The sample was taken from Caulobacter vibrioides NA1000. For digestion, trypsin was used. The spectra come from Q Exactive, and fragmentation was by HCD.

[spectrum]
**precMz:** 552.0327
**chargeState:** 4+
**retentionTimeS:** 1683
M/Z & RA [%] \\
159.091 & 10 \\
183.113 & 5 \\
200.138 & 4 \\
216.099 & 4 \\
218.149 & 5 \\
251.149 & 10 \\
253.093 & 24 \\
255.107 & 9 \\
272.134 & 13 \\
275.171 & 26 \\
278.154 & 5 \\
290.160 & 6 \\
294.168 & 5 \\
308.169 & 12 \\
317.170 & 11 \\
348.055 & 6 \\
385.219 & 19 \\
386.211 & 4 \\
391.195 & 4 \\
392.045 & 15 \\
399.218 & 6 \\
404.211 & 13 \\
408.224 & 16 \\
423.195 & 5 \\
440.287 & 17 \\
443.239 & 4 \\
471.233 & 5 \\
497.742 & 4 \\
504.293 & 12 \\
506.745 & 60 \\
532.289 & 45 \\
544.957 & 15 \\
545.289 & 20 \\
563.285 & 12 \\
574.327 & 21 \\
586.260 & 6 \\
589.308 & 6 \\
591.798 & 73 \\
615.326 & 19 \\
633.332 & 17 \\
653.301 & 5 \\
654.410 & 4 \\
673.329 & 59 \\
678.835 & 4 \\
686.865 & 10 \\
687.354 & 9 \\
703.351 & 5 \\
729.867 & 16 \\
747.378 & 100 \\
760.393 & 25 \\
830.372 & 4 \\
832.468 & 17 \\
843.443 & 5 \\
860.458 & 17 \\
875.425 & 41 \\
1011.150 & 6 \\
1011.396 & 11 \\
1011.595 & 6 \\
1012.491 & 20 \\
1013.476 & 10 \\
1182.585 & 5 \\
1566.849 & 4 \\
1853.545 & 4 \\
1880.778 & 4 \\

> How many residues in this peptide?
Its length is 19 residues.

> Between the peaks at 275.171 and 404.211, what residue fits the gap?
Peak-to-peak difference 129.040; matches glutamate (E), residue mass 129.043.

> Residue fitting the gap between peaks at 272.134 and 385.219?
It works out to 113.085, which fits leucine or isoleucine (L/I) (residue mass 113.084).

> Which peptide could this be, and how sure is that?
DRIFTNLYGLHDWGLEGAK
Confidence in the match: 0.99
Runners-up: -

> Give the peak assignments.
{"y2": 218.149, "y3": 275.171, "y4": 404.211, "y7": 760.393, "y8": 875.425, "y9": 1012.491, "y9²⁺": 506.745, "y10²⁺": 563.285, "y11": 1182.585, "y11²⁺": 591.798, "y12²⁺": 673.329, "y13²⁺": 729.867, "b2": 272.134, "b3": 385.219, "b4": 532.289, "b5": 633.332, "b5²⁺": 317.170, "b6": 747.378, "b7": 860.458, "y2-H2O": 200.138, "y9-H2O²⁺": 497.742, "b2-NH3": 255.107, "b5-H2O": 615.326, "b5-H2O²⁺": 308.169, "b7-NH3": 843.443, "a4": 504.293, "a7": 832.468, "internal TN": 216.099, "internal LH": 251.149, "internal HD": 253.093, "internal NLY": 391.195, "internal GLHD": 423.195, "internal YGLH": 471.233, "imm. W": 159.091}

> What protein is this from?
NADH-quinone oxidoreductase subunit F (nuoF, A0A0H3C9B9), residues 9 to 27.